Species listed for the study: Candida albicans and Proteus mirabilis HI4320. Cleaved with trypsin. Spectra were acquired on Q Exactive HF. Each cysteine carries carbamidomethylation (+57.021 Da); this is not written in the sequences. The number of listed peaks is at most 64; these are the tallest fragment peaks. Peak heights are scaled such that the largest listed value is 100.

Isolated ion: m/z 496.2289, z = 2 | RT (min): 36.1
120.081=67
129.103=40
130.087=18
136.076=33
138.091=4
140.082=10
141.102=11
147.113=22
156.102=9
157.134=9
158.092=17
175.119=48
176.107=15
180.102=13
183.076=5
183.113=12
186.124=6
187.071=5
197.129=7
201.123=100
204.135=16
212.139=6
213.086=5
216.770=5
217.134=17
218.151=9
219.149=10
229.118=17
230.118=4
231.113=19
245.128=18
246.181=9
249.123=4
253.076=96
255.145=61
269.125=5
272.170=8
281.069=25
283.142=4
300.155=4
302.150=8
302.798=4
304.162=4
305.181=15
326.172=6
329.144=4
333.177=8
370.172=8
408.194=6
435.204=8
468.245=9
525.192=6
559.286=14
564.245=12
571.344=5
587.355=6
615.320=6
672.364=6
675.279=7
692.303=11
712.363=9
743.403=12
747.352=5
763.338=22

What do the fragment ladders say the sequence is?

Taking the precursor at m/z 496.2289 with its charge of 2+, we get a neutral mass of 990.443 Da.

y-ion series, C-terminus onward, starting at 19.018 (water plus a proton):
y1 175.119: +156.101 = R
y2 304.162: +129.043 = E
y3 435.204: +131.042 = M
y4 564.245: +129.041 = E
y5 692.303: +128.058 = Q
y6 763.338: +71.035 = A
Last y ion to whole peptide (MH+): 228.11 = possibly D + L/I, or E + V, or M + P

Beginning at a proton (1.007), read the b ions from the N-terminus:
b2 229.118: +228.111 = possibly D + L/I, or E + V, or M + P
b3 300.155: +71.037 = A

So far the sequence reads [228.111 Da]AQEMER, with masses in place of the unread parts.

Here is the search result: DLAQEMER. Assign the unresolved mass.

228.111: DL, 228.111 by calculation
Peptide mass: 990.444 Da (calculated).

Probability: 0.99
Annotated peaks: y1 at 175.12, y2 at 304.16, y3 at 435.20, y4 at 564.25, y5 at 692.30, y6 at 763.34, b2 at 229.12, b3 at 300.16, y1-NH3 at 158.09, y5-NH3 at 675.28, a2 at 201.12, internal AQE at 329.14